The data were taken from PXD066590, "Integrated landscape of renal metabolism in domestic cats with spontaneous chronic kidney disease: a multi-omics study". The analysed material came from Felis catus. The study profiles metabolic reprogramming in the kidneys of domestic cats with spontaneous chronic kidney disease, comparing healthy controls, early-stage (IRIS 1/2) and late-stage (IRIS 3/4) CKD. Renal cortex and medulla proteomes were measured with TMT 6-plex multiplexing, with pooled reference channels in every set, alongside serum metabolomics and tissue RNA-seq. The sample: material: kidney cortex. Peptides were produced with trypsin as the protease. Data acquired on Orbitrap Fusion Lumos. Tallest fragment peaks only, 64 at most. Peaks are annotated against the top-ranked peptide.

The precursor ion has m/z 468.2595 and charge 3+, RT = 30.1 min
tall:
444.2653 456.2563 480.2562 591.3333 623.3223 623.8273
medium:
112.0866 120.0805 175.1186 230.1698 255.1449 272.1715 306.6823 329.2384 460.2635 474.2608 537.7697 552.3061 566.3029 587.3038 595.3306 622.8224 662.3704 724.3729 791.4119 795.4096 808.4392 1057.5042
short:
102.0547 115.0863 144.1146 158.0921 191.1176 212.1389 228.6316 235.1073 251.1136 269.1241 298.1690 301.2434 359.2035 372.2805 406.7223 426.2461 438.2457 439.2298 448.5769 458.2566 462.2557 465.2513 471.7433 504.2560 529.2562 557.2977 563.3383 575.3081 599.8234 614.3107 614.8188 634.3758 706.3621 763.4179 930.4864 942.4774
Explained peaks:
y1 +R: 175.1186
y2 +P: 272.1715
y3 +S: 359.2035
y4 +P: 456.2563
y4^2: 228.6316
y5^2 +R: 306.6823
y7^2 +AE: 406.7223
y8^2 +F: 480.2562
y9^2 +D: 537.7697
b1 +[TMT6plex]-V: 329.2384
b2 +D: 444.2653
b3 +F: 591.3333
b4 +A: 662.3704
b5 +E: 791.4119
b6^2 +R: 474.2608
b8^2 +PS: 566.3029
y1-NH3: 158.0921
y2-NH3: 255.1449
y4-H2O: 438.2457
y4-NH3: 439.2298
y5-NH3: 595.3306
y5-NH3^2: 298.1690
y6-NH3: 724.3729
y7-NH3: 795.4096
y8-NH3: 942.4774
y8-NH3^2: 471.7433
y9-NH3: 1057.5042
y9-NH3^2: 529.2562
b6-NH3: 930.4864
b6-H2O^2: 465.2513
b8-H2O^2: 557.2977
a1: 301.2434
a3: 563.3383
a4: 634.3758
a5: 763.4179
parent-H2O^3: 462.2557
internal FAER: 504.2560
immonium E: 102.0547
immonium R-NH3: 112.0866
immonium F: 120.0805
whole tag: 230.1698
Ranking:
1) [TMT6plex]-VDFAERPSPR - 99%
Modified residues: a TMT 6/10/11-plex tag on the N-terminus; Calculated mass: 1401.7568 Da; Error: -0.1 ppm; Share of listed intensity explained: 76%; Bonds covered: 9 of 9; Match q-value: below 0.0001; Taxon: Felis catus